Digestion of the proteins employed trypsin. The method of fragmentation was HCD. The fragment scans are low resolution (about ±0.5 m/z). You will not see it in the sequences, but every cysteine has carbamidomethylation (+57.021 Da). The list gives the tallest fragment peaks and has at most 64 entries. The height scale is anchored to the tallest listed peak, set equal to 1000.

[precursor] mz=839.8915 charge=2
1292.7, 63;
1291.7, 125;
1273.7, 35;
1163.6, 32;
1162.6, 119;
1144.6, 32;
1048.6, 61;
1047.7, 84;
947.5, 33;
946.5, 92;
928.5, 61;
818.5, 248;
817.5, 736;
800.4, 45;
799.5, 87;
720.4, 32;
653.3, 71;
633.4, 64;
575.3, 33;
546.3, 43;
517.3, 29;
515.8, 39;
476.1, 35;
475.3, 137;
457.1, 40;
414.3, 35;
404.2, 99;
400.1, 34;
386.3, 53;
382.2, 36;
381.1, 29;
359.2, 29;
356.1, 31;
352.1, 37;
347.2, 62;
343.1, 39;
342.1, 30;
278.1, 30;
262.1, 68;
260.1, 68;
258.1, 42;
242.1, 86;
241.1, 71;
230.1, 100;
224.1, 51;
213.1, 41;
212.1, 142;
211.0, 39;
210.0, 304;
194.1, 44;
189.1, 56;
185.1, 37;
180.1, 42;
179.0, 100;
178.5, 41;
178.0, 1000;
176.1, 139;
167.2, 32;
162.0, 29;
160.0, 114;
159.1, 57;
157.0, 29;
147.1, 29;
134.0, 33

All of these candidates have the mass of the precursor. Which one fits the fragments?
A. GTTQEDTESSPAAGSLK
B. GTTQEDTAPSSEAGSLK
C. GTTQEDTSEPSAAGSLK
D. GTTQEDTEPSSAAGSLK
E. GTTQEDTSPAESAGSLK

D
Tally of matched b and y ions: 13 for A, 11 for B, 13 for C, 15 for D and 12 for E.

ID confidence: 0.99
Assignments: 147.1 y1, 159.1 b2, 242.1 b3-H2O, 347.2 y3, 386.3 y4-H2O, 404.2 y4, 475.3 y5, 517.3 b5, 546.3 y6, 633.4 y7, 720.4 y8, 799.5 y9-H2O, 817.5 y9, 818.5 y9 13C, 928.5 y10-H2O, 946.5 y10, 947.5 y10 13C, 1047.7 y11, 1048.6 y11 13C, 1144.6 y12-H2O, 1162.6 y12, 1163.6 y12 13C, 1273.7 y13-H2O, 1291.7 y13, 1292.7 y13 13C